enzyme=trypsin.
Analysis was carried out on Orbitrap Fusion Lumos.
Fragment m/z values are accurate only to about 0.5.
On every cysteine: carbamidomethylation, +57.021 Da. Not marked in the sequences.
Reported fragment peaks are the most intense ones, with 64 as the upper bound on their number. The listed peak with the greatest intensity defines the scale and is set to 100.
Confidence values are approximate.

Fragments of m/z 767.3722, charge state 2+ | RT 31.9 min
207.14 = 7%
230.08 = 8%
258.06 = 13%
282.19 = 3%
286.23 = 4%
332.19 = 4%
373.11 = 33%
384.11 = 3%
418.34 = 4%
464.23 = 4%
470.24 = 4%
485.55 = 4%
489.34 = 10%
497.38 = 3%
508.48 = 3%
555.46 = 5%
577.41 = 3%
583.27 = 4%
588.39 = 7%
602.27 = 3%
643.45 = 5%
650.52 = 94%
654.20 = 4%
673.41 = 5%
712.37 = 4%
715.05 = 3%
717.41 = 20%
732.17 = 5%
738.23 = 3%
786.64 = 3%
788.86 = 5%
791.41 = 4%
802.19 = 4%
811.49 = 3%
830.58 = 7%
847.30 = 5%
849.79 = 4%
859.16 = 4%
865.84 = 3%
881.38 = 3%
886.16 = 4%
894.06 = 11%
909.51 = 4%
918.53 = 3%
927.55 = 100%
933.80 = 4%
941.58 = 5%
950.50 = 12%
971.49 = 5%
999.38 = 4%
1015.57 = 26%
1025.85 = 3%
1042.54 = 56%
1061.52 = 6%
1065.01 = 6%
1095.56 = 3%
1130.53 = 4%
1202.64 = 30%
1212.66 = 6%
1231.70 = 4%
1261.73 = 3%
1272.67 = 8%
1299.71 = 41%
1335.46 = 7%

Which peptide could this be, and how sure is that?
AYPCDPIEVATAAR
Match probability: 0.99

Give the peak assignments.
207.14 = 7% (a2)
230.08 = 8% (?)
258.06 = 13% (?)
282.19 = 3% (?)
286.23 = 4% (?)
332.19 = 4% (b3)
373.11 = 33% (?)
384.11 = 3% (?)
418.34 = 4% (y4)
464.23 = 4% (?)
470.24 = 4% (?)
485.55 = 4% (?)
489.34 = 10% (y5)
497.38 = 3% (?)
508.48 = 3% (?)
555.46 = 5% (?)
577.41 = 3% (?)
583.27 = 4% (?)
588.39 = 7% (y6)
602.27 = 3% (?)
643.45 = 5% (?)
650.52 = 94% (y12^2)
654.20 = 4% (?)
673.41 = 5% (?)
712.37 = 4% (?)
715.05 = 3% (?)
717.41 = 20% (y7)
732.17 = 5% (?)
738.23 = 3% (?)
786.64 = 3% (?)
788.86 = 5% (?)
791.41 = 4% (?)
802.19 = 4% (?)
811.49 = 3% (?)
830.58 = 7% (y8)
847.30 = 5% (?)
849.79 = 4% (?)
859.16 = 4% (?)
865.84 = 3% (?)
881.38 = 3% (?)
886.16 = 4% (?)
894.06 = 11% (?)
909.51 = 4% (y9-H2O)
918.53 = 3% (?)
927.55 = 100% (y9)
933.80 = 4% (?)
941.58 = 5% (?)
950.50 = 12% (?)
971.49 = 5% (?)
999.38 = 4% (?)
1015.57 = 26% (?)
1025.85 = 3% (?)
1042.54 = 56% (y10)
1061.52 = 6% (?)
1065.01 = 6% (?)
1095.56 = 3% (?)
1130.53 = 4% (?)
1202.64 = 30% (y11)
1212.66 = 6% (?)
1231.70 = 4% (?)
1261.73 = 3% (?)
1272.67 = 8% (?)
1299.71 = 41% (y12)
1335.46 = 7% (?)